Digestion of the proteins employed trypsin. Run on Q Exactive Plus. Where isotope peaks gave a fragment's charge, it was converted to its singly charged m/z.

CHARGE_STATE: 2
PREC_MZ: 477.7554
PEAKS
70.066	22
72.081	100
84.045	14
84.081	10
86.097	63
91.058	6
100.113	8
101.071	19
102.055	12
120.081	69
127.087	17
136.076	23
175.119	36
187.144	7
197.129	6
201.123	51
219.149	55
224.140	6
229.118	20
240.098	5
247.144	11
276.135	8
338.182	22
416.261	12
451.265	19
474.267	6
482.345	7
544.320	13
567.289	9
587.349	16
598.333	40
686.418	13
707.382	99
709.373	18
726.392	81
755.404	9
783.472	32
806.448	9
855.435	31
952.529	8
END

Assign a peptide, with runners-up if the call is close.
VEQFLYR
Reliability: secure, 99%

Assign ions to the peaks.
72.081: V immonium | 84.045: E-H2O immonium | 86.097: L/I immonium | 101.071: Q immonium | 102.055: E immonium | 120.081: F immonium | 136.076: Y immonium | 175.119: y1 | 201.123: a2 | 229.118: b2 | 276.135: internal QF | 338.182: y2 | 451.265: y3 | 598.333: y4 | 726.392: y5 | 855.435: y6

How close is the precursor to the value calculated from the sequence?
Since the calculated m/z is 477.7558, the error works out to -0.9 ppm.

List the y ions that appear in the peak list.
y1, y2, y3, y4, y5 and y6.